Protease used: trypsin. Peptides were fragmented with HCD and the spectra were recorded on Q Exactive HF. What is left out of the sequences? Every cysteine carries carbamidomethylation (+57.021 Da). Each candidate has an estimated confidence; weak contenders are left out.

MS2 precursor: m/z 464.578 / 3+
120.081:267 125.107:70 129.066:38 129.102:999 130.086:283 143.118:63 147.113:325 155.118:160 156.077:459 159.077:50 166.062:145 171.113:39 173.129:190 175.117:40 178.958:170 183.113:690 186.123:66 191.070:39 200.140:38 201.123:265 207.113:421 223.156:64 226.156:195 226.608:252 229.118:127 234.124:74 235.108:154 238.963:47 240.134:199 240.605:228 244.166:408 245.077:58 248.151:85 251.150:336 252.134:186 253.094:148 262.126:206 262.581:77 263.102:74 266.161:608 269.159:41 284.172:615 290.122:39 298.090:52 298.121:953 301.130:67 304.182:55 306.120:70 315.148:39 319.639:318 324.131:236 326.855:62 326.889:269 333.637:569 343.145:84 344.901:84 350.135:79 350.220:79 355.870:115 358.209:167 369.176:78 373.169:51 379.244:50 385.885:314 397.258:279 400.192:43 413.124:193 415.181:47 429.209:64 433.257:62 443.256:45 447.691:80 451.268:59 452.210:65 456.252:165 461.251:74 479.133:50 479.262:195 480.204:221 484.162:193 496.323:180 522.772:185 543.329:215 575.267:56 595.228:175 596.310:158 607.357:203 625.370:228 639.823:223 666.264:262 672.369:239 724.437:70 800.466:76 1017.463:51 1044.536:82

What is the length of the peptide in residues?
12 residues in total.

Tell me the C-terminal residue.
K = lysine.

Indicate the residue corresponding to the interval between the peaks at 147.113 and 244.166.
A residue mass of 97.053, that of proline (P), matches the observed gap of 97.053.

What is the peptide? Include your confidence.
LSFDEKEGKNPK (secure)

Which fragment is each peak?
y1-H2O = 129.102, b2-H2O = 183.113, y2 = 244.166, y1 = 147.113, y1-NH3 = 130.086, imm. F = 120.081, b2 = 201.123, y6 = 672.369, y11 2+ = 639.823, y5 = 543.329, y2-H2O = 226.156, a2 = 173.129, y9 2+ = 522.772, y3 = 358.209, y8-H2O 2+ = 456.252, y10 2+ = 596.310, y9 = 1044.536, internal-SFD = 350.135, y7 = 800.466, internal-EGKN = 429.209

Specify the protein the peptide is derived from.
Tripeptidyl-peptidase 2 (TPP2, F4JVN6), residues 1096 to 1107; the same sequence is also encoded elsewhere (other genes: 3).

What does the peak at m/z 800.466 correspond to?
m/z: 800.466 | Ion: y7 | Description: the last 7 residues (KEGKNPK), charge 1+

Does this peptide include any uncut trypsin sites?
2: after K6 and K9.